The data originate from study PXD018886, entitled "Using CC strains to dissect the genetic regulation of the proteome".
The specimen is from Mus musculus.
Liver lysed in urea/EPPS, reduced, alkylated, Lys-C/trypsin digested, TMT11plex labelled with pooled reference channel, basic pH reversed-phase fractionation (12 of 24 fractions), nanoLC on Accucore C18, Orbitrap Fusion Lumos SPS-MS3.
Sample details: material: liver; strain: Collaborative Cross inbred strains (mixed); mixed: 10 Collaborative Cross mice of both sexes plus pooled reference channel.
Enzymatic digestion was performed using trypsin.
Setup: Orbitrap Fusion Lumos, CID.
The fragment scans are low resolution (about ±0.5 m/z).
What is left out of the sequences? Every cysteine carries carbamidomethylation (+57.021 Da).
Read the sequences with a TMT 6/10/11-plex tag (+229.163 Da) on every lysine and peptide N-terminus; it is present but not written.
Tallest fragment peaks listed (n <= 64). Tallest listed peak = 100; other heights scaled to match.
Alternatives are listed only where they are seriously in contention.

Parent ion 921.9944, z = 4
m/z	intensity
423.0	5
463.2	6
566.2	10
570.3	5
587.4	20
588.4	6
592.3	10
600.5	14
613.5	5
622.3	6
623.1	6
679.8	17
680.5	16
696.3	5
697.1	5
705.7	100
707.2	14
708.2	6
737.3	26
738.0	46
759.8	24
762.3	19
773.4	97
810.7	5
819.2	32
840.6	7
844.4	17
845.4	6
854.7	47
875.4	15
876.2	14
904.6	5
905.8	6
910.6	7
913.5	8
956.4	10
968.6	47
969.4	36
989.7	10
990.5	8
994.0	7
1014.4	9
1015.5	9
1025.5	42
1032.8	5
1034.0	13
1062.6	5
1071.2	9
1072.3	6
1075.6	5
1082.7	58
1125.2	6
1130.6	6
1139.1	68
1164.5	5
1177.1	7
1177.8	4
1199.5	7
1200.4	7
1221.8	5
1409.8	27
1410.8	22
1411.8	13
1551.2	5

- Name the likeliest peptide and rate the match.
  1. KPPMMSIDDAYEVLNLPIGQGLHDESK, confident, 99%

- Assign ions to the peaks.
  y2	463.2
y3	592.3
y4	707.2
y5	844.4
y5 2+	423.0
y7	1014.4
y9	1199.5
y9 2+	600.5
y11	1409.8
y11 2+	705.7
y12 2+	762.3
y13 2+	819.2
y14 2+	875.4
y16 2+	989.7
y17 2+	1071.2
y20 2+	1221.8
b1	587.4
b6	1130.6
b6 2+	566.2
b7 2+	622.3
b8 2+	679.8
b9 2+	737.3
b10 2+	773.4
b11 2+	854.7
b13 2+	968.6
b1 isotope	588.4
y4 isotope	708.2
y5 isotope	845.4
y11 isotope	1410.8